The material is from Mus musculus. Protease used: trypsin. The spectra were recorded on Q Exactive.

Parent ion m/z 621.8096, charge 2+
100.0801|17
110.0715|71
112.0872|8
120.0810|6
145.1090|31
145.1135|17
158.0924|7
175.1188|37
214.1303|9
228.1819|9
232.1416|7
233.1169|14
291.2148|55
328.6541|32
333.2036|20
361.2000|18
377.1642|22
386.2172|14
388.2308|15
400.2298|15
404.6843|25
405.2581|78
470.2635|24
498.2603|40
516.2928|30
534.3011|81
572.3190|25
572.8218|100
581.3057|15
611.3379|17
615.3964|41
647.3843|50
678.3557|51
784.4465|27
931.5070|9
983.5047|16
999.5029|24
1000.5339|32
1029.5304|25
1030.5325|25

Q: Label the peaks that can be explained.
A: 572.8218 -> precursor-H3PO4(2+), 534.3011 -> y(3), 405.2581 -> y(2), 110.0715 -> immonium H, 291.2148 -> y(1), 647.3843 -> y(4), 498.2603 -> b(3)-H3PO4, 145.1090 -> whole tag, 516.2928 -> y(3)-H2O, 784.4465 -> y(5), 361.2000 -> b(2)-H3PO4, 611.3379 -> b(4)-H3PO4, 388.2308 -> y(2)-NH3, 931.5070 -> y(6), 120.0810 -> immonium F

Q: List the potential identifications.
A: [iTRAQ4plex]-S[Phospho]FHIENK[iTRAQ4plex] - 0.99

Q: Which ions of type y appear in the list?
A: y1, y2, y3, y4, y5 and y6.

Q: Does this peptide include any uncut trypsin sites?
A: None.

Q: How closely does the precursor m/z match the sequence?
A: The deviation from the calculated m/z of 621.8097 is -0.2 ppm.

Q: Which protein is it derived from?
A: Kinesin-like protein KIF16B (Kif16b, B1AVY7), residues 662 to 668.